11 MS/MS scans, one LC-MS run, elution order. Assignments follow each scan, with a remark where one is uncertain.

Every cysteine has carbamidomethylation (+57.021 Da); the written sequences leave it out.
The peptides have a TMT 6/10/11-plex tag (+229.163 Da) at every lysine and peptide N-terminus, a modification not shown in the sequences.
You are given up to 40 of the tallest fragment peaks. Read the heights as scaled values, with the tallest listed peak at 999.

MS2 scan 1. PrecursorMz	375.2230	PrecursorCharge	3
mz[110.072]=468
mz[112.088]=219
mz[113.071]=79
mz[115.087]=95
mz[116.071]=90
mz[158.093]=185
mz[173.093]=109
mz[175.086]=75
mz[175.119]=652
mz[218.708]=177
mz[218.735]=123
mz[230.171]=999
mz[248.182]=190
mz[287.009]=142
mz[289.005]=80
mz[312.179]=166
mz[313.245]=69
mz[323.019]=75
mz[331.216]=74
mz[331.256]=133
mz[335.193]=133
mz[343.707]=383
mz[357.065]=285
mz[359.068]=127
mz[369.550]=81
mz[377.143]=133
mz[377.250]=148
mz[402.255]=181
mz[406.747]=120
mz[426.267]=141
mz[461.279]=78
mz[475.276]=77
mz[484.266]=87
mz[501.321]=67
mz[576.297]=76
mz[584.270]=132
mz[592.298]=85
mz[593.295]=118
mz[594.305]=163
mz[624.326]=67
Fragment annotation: tag ion = 230.17, y1 = 175.12, imm(H) = 110.07, imm(R-NH3) = 112.09, y1-NH3 = 158.09, y2 = 312.18, b5²⁺ = 406.75, precursor-NH3³⁺ = 369.55, b6²⁺ = 475.28
Plausible peptides:
1. RPSLEHR | 75%
Observed mass: 1122.647 Da

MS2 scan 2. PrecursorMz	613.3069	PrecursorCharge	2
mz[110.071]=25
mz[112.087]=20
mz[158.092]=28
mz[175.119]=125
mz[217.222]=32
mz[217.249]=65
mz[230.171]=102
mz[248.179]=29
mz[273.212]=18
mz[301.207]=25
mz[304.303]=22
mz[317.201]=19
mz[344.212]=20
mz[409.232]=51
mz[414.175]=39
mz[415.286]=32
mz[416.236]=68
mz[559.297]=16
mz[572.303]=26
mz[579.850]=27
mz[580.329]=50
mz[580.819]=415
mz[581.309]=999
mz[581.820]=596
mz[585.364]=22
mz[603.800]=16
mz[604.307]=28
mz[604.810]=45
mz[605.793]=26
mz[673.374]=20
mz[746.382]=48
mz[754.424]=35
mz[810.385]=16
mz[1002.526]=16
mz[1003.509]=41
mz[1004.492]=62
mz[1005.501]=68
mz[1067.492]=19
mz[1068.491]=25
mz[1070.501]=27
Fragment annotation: precursor-CH4SO²⁺ = 581.31, y1 = 175.12, tag ion = 230.17, b2 = 416.24, y8-CH4SO = 746.38, y1-NH3 = 158.09, precursor-H2O²⁺ = 604.31, b1 = 301.21, imm(R-NH3) = 112.09, b5 = 673.37, a1 = 273.21, y8 = 810.39
Plausible peptides:
1. ADLSGM[Oxidation]SGSR | 90%
Explained intensity: 45%
Backbone bonds with an ion: 4 of 9
Observed mass: 1224.599 Da

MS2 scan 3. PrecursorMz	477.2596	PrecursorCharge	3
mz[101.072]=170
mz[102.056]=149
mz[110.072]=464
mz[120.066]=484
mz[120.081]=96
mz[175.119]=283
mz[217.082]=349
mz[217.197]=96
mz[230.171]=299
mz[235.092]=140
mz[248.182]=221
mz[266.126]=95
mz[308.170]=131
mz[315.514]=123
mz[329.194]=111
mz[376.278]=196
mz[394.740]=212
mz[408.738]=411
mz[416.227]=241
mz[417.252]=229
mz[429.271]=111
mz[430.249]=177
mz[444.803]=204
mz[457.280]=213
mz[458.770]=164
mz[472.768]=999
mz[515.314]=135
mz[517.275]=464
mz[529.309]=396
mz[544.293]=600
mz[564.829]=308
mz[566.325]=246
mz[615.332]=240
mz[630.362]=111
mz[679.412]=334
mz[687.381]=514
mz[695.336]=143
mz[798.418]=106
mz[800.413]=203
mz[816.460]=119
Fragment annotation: b3 = 544.29, y7 = 687.38, y5 = 517.28, tag ion = 230.17, y1 = 175.12, y4 = 416.23, b4 = 615.33, b6 = 800.41, b2 = 430.25, imm(Q) = 101.07, imm(E) = 102.06, y3 = 329.19, y6 = 630.36, y8-NH3 = 798.42
Plausible peptides:
1. EANAQGLTSGPR | 99%
Explained intensity: 36%
Backbone bonds with an ion: 9 of 11
Observed mass: 1428.757 Da

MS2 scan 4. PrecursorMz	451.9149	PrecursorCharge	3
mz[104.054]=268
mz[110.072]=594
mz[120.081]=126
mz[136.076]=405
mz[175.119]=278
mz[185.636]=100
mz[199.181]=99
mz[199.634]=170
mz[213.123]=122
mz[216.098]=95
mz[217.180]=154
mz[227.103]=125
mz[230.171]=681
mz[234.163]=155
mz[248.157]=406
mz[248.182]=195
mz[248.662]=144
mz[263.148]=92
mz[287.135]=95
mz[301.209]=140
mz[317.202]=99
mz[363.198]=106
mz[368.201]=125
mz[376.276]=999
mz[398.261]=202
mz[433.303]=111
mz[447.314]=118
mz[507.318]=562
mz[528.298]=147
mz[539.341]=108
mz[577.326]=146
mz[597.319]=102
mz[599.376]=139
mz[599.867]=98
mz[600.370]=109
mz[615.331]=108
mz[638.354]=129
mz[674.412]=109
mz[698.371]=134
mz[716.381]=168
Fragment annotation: y1 = 376.28, tag ion = 230.17, y2 = 507.32, imm(M) = 104.05, b6 = 716.38, b4 = 528.30, b6-H2O = 698.37, y3 = 638.35, b5 = 615.33, b5-H2O = 597.32, b1 = 317.20
Plausible peptides:
1. SPGGSTMMK | 99%
Explained intensity: 41%
Backbone bonds with an ion: 6 of 8
Observed mass: 1352.723 Da

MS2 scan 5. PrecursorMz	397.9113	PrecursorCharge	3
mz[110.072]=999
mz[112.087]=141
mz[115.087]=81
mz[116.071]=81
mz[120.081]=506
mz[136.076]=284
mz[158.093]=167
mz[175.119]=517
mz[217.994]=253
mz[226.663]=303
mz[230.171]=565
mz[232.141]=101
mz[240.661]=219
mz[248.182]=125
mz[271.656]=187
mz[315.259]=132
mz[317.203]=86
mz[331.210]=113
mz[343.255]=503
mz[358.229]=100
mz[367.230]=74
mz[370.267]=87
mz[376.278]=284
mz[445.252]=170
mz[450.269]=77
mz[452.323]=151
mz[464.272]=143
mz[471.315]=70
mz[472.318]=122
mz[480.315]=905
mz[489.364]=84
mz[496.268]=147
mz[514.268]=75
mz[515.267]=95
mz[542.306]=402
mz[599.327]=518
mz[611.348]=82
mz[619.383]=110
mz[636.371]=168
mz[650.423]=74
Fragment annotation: imm(H) = 110.07, b2 = 480.32, tag ion = 230.17, y6 = 599.33, y1 = 175.12, b1 = 343.26, y5 = 542.31, b2²⁺ = 240.66, y5²⁺ = 271.66, y4 = 445.25, y1-NH3 = 158.09, a2 = 452.32, imm(R-NH3) = 112.09, a1 = 315.26, y3 = 331.21, y2 = 232.14, b4 = 650.42
Plausible peptides:
1. LHLGPNVGR | 99%
Explained intensity: 63%
Backbone bonds with an ion: 8 of 8
Observed mass: 1190.712 Da

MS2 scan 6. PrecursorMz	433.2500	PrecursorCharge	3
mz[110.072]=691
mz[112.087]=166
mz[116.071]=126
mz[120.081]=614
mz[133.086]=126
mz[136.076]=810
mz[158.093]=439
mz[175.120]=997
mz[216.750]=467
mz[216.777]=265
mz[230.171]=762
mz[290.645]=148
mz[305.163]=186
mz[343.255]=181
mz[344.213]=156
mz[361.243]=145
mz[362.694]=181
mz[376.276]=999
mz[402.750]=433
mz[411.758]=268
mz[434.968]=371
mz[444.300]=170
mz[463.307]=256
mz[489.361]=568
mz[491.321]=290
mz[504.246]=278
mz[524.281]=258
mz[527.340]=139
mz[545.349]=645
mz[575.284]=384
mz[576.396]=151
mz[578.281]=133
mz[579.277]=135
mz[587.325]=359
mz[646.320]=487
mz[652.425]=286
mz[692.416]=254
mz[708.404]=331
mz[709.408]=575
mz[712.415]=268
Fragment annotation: y1 = 376.28, imm(Y) = 136.08, tag ion = 230.17, y2 = 489.36, b4 = 646.32, b3 = 575.28, y3 = 652.43, b2 = 504.25, b1 = 344.21
Plausible peptides:
1. NCAAYLK | 99%
Explained intensity: 33%
Backbone bonds with an ion: 6 of 6
Observed mass: 1296.728 Da

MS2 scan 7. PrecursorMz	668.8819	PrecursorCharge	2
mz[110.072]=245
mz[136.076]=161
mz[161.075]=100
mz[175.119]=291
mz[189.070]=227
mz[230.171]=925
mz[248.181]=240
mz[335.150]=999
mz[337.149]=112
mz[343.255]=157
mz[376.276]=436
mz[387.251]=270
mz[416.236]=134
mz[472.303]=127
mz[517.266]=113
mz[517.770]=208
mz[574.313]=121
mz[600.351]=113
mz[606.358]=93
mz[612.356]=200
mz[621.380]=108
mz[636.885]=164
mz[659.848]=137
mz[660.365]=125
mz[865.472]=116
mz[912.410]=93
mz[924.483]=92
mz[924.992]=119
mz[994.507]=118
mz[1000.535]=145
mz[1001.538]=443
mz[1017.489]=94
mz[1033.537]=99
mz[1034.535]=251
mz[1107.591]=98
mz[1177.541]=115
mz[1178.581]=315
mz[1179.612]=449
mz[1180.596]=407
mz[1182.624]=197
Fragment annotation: tag ion = 230.17, y1 = 376.28, b1 = 343.26, b2 = 472.30, precursor-NH3²⁺ = 660.37, y6 = 994.51, y5 = 865.47, b3 = 600.35, y3 = 606.36
Plausible peptides:
1. LEQMTEK | 90%
Explained intensity: 25%
Backbone bonds with an ion: 5 of 6
Observed mass: 1335.749 Da

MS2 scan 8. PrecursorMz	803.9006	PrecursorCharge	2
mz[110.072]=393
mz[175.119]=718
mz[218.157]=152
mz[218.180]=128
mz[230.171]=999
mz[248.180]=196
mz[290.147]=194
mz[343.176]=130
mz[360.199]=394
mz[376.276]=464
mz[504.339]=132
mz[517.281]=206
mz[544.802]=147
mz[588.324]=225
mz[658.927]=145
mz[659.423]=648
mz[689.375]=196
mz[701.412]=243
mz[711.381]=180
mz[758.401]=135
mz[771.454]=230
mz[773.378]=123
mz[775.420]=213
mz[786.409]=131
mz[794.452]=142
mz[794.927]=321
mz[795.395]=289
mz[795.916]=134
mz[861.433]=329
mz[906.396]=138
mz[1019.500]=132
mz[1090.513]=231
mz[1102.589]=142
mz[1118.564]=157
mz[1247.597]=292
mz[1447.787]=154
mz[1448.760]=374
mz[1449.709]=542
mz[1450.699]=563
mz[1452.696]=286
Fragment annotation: tag ion = 230.17, y1 = 175.12, y3 = 360.20, b6 = 861.43, b9 = 1247.60, precursor-NH3²⁺ = 795.40, b5 = 701.41, y9 = 1090.51, b4 = 588.32, b3 = 517.28, b8 = 1118.56, y7 = 906.40, y3-NH3 = 343.18
Plausible peptides:
1. GTEALCWAEGQR | 99%
Explained intensity: 40%
Backbone bonds with an ion: 7 of 11
Observed mass: 1605.787 Da

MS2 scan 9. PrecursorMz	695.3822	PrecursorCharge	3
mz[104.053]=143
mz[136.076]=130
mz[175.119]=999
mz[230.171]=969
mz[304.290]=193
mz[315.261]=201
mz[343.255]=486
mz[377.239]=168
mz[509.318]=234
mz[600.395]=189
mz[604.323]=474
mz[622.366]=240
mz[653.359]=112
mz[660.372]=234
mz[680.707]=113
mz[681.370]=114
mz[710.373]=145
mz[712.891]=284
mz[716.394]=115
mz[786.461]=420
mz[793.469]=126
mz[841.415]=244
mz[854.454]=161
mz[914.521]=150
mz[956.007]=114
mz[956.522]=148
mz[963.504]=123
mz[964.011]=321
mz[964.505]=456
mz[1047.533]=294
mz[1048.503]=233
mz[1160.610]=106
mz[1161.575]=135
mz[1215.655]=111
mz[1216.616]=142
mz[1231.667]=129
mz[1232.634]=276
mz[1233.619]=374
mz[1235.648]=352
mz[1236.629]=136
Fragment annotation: y1 = 175.12, tag ion = 230.17, b8²⁺ = 712.89, b5 = 841.42, y9²⁺ = 622.37, y7²⁺ = 509.32, y6 = 660.37, b1 = 377.24, y13²⁺ = 854.45, b4 = 710.37, imm(M) = 104.05, y11²⁺ = 716.39, b3 = 653.36
Plausible peptides:
1. FFEGMPEKPSTTVR | 99%
Explained intensity: 40%
Backbone bonds with an ion: 7 of 13
Observed mass: 2083.125 Da

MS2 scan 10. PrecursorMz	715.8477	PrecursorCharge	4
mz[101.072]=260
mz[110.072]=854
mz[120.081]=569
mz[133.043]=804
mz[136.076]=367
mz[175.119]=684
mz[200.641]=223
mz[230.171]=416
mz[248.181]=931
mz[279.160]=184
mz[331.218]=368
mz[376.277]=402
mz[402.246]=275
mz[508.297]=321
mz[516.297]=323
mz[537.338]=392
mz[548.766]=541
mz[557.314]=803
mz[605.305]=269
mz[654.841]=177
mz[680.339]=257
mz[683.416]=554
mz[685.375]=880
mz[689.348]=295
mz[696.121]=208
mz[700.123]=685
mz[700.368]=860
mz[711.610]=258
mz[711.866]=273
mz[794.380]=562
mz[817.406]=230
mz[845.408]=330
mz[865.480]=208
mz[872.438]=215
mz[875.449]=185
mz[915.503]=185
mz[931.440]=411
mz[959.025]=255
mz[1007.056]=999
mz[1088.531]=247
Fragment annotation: imm(H) = 110.07, imm(C(cam)) = 133.04, y1 = 175.12, imm(F) = 120.08, y6 = 794.38, b7²⁺ = 548.77, tag ion = 230.17, y7 = 931.44, b3 = 537.34, imm(Y) = 136.08, b10-H2O²⁺ = 689.35, y3 = 402.25, b8²⁺ = 605.31, y5 = 680.34, b9²⁺ = 654.84
Plausible peptides:
1. GIHFCHDLVSLCNFHNYDNLR | 90%
Explained intensity: 40%
Backbone bonds with an ion: 9 of 20
Observed mass: 2859.362 Da

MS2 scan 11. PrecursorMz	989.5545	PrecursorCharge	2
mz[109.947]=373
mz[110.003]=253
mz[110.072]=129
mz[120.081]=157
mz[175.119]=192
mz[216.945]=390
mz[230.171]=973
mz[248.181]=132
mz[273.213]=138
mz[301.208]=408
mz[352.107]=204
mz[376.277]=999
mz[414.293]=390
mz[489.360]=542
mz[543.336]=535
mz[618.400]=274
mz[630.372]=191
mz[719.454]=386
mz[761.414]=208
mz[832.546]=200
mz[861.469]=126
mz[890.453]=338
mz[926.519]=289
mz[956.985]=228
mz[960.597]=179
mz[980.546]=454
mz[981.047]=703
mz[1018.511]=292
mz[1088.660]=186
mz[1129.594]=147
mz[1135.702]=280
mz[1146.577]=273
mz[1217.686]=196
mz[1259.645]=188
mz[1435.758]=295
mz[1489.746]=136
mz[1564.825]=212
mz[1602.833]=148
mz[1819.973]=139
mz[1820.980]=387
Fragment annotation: y1 = 376.28, tag ion = 230.17, precursor-NH3²⁺ = 981.05, y2 = 489.36, b3 = 543.34, precursor-H2O²⁺ = 980.55, b1 = 301.21, b2 = 414.29, y4 = 719.45, b6 = 890.45, y10 = 1435.76, b7 = 1018.51, y3 = 618.40, b8 = 1146.58, y11 = 1564.83, b5 = 761.41, y5 = 832.55, y8 = 1217.69, b4 = 630.37, b9 = 1259.65, y7 = 1088.66, y6 = 960.60, b12 = 1602.83, a1 = 273.21, b11 = 1489.75
Plausible peptides:
1. AIESMEQQLTELK | 99%
Explained intensity: 72%
Backbone bonds with an ion: 12 of 12
Observed mass: 1977.094 Da

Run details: The sample derives from Rattus norvegicus. For digestion, trypsin was used. Mass spectrometer Q Exactive HF, fragmentation HCD.